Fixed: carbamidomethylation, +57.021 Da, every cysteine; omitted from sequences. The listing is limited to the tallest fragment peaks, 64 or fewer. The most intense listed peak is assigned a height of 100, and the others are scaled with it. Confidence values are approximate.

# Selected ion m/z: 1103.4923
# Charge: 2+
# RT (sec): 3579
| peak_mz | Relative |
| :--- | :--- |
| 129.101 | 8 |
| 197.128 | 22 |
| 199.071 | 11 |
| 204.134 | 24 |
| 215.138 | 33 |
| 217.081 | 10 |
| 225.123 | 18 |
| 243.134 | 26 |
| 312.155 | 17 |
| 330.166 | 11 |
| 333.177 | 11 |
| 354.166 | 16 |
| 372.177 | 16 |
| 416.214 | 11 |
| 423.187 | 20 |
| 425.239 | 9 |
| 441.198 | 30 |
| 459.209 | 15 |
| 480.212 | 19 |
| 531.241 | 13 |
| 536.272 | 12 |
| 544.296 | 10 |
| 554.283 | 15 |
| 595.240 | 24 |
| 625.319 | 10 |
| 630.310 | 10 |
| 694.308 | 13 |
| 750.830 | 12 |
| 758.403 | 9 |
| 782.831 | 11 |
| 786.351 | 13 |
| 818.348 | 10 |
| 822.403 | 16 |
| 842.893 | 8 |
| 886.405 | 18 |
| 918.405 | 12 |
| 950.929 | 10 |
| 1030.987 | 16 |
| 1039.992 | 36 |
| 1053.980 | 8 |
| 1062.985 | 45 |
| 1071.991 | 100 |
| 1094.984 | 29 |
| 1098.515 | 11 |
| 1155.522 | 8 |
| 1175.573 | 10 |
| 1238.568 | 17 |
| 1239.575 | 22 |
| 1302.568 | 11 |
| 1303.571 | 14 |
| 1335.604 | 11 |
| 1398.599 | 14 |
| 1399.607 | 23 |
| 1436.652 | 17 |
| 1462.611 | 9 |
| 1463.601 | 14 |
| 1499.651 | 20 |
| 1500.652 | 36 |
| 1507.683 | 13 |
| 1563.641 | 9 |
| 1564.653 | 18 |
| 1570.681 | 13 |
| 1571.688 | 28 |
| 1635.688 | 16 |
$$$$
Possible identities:
#1 ELESLATCGM(ox)FEKVDM(ox)EGK (confidence 99%)
Modified residues: oxidation on M10 and oxidation on M16
Calculated monoisotopic mass: 2204.9640 Da
Residues whose order the peaks leave open: E1-L2, L5-A6, G9-M10, F11-E12, G18-K19
Peak labels: 204.134 = y2; 333.177 = y3; 480.212 = y4; 595.240 = y5; 694.308 = y6; 822.403 = y7; 1098.515 = y9; 1302.568 = y11; 1462.611 = y12; 1563.641 = y13; 243.134 = b2; 372.177 = b3; 459.209 = b4; 129.101 = y1-H2O; 416.214 = y4-CH4SO; 531.241 = y5-CH4SO; 630.310 = y6-CH4SO; 758.403 = y7-CH4SO; 1238.568 = y11-CH4SO; 1398.599 = y12-CH4SO; 1499.651 = y13-CH4SO; 1570.681 = y14-CH4SO; 225.123 = b2-H2O; 354.166 = b3-H2O; 441.198 = b4-H2O; 554.283 = b5-H2O; 625.319 = b6-H2O; 886.405 = b8-H2O; 215.138 = a2; 1094.984 = precursor-NH3^2; 312.155 = int LES-H2O; 330.166 = int LES; 1239.575 = y11-CH4SO isotope; 1303.571 = y11 isotope; 1399.607 = y12-CH4SO isotope; 1500.652 = y13-CH4SO isotope

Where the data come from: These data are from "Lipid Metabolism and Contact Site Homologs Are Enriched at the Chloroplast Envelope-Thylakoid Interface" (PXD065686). The sample is from Lathyrus oleraceus. The study asks how lipids move from the chloroplast envelope to the thylakoid membrane, testing for direct membrane contacts. Pea chloroplast membranes were split into inner envelope and thylakoid fractions and then separated on continuous sucrose gradients. Serial gradient fractions were profiled by proteomics to find proteins enriched in an intermediate-density membrane population. Sample details: material: chloroplast membrane fraction; extract: sucrose gradient membrane fraction, in-gel tryptic digest. Cleavage enzyme: trypsin. The mass spectrometer used for acquisition was Orbitrap Eclipse.